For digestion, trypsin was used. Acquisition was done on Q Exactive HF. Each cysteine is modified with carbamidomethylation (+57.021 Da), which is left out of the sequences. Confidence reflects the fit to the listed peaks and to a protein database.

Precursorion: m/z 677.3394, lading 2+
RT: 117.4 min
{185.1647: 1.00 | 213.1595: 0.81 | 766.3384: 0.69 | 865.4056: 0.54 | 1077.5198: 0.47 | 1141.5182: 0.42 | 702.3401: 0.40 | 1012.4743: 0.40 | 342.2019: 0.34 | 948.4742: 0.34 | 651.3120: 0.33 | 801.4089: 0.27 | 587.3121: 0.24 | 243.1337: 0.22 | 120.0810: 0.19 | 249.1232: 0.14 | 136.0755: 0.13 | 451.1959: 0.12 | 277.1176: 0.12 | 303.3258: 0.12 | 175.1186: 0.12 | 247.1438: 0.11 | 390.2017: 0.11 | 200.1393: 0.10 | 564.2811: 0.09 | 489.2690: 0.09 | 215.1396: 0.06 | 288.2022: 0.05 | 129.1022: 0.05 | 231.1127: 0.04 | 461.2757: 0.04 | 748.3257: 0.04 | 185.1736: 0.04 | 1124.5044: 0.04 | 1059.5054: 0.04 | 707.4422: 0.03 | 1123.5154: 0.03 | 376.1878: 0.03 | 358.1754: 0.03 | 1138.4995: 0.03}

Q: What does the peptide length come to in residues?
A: Peptide length = 11 residues.

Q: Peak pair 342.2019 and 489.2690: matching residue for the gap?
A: A residue mass of 147.0684, that of phenylalanine (F), matches the observed gap of 147.0671.

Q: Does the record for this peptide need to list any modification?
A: Yes; oxidation on M9.

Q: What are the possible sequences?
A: VLEFVDSIM(+15.99)ER (confident, 99%)

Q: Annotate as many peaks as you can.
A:
  120.0810 imm F
  175.1186 y1
  185.1647 a2
  213.1595 b2
  215.1396 internal LE-CO
  243.1337 internal LE
  247.1438 internal FV
  249.1232 internal EF-CO
  277.1176 internal EF
  342.2019 b3
  358.1754 internal EFV-H2O
  376.1878 internal EFV
  390.2017 internal LEF
  451.1959 y3
  461.2757 a4
  489.2690 b4
  564.2811 y4
  587.3121 y5-CH4SO
  651.3120 y5
  702.3401 y6-CH4SO
  748.3257 y6-H2O
  766.3384 y6
  801.4089 y7-CH4SO
  865.4056 y7
  948.4742 y8-CH4SO
  1012.4743 y8
  1077.5198 y9-CH4SO
  1123.5154 y9-H2O
  1141.5182 y9